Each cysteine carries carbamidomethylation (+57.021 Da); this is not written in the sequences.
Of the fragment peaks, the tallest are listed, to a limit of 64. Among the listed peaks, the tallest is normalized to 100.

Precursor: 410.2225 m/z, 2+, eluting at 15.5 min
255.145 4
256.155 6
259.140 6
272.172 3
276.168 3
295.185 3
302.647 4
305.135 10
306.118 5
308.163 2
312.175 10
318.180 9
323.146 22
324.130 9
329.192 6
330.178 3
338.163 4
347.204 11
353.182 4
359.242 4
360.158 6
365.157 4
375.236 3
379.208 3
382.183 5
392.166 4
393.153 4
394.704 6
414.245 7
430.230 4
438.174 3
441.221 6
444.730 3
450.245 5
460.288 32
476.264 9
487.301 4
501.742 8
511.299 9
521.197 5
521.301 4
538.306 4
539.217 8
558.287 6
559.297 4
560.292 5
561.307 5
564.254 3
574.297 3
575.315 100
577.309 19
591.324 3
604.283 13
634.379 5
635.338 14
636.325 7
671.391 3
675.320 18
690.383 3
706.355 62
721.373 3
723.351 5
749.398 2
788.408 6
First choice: IMDLATR
Estimated probability: 0.99
Formula: C34H62N10O11S; Cleavages seen: 5 of 6; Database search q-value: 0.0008; Residues the ladder does not order: T6-R7
Annotation:
255.145 4 ?
256.155 6 ?
259.140 6 y2-17
272.172 3 ?
276.168 3 y2
295.185 3 ?
302.647 4 ?
305.135 10 ?
306.118 5 ?
308.163 2 ?
312.175 10 ?
318.180 9 ?
323.146 22 ?
324.130 9 ?
329.192 6 y3-18
330.178 3 y3-17
338.163 4 ?
347.204 11 y3
353.182 4 ?
359.242 4 ?
360.158 6 b3
365.157 4 ?
375.236 3 ?
379.208 3 ?
382.183 5 ?
392.166 4 ?
393.153 4 ?
394.704 6 ?
414.245 7 ?
430.230 4 ?
438.174 3 ?
441.221 6 ?
444.730 3 ?
450.245 5 ?
460.288 32 y4
476.264 9 ?
487.301 4 ?
501.742 8 ?
511.299 9 ?
521.197 5 ?
521.301 4 ?
538.306 4 ?
539.217 8 ?
558.287 6 y5-17
559.297 4 ?
560.292 5 ?
561.307 5 ?
564.254 3 ?
574.297 3 ?
575.315 100 y5
577.309 19 ?
591.324 3 ?
604.283 13 ?
634.379 5 ?
635.338 14 ?
636.325 7 ?
671.391 3 ?
675.320 18 ?
690.383 3 ?
706.355 62 y6
721.373 3 ?
723.351 5 ?
749.398 2 ?
788.408 6 ?
Probably co-isolated: EQLALAYEHR/3 at m/z 410.55, with 312.175 (y2), 441.221 (y3), 604.283 (y4), 675.320 (y5), 788.408 (y6)

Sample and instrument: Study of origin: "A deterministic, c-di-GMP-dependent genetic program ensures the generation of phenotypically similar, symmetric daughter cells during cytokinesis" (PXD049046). Species: Myxococcus xanthus. Cells with biotin 100 µM and cephalexin 35 µg/ml for 4 h; RIPA lysis, streptavidin bead enrichment, on-bead trypsin digest, C18 desalting; nanoLC C18 40 min gradient, Orbitrap Exploris 480, data-dependent acquisition. Recorded for this sample: material: cells; treatment: biotin 100 µM and cephalexin 35 µg/ml; time: 4 h; medium: 1% CTT liquid medium; extract: streptavidin enrichment of biotinylated proteins, on-bead tryptic digest. The digesting enzyme was trypsin. The spectra come from Orbitrap Exploris 480, and fragmentation was by HCD.